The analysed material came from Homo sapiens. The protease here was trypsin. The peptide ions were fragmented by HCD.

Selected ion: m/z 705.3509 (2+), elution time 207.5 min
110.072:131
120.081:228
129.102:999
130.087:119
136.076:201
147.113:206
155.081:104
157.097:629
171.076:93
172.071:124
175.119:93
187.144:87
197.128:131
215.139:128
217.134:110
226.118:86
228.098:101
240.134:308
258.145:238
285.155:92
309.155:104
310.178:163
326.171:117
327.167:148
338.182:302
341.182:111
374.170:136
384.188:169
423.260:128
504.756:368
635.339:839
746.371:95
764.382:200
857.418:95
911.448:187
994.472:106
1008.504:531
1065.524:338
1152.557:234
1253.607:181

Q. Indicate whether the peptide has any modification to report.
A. Yes (carbamylation on the N-terminus).

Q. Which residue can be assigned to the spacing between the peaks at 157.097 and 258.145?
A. The difference is 101.048, which corresponds to threonine (T), residue mass 101.048.

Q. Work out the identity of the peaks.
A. y1 +K (147.113), y2 +Y (310.178), y3 +L (423.260), y5 +PD (635.339), y6 +E (764.382), y7 +F (911.448), y8 +P (1008.504), y8++ (504.756), y9 +G (1065.524), y10 +S (1152.557), y11 +T (1253.607), b1 +[+43.0058]-I (157.097), b2 +T (258.145), y1-NH3 (130.087), y6-H2O (746.371), b2-H2O (240.134), b3-H2O (327.167), b4-H2O (384.188), a1 (129.102), GP internal (155.081), PDL internal (326.171), PFE internal (374.170), imm(F) (120.081), imm(Y) (136.076)

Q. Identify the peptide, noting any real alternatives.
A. [+43.0058]-ITSGPFEPDLYK 0.99

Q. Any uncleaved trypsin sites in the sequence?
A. No, none.

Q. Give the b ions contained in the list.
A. b1 and b2.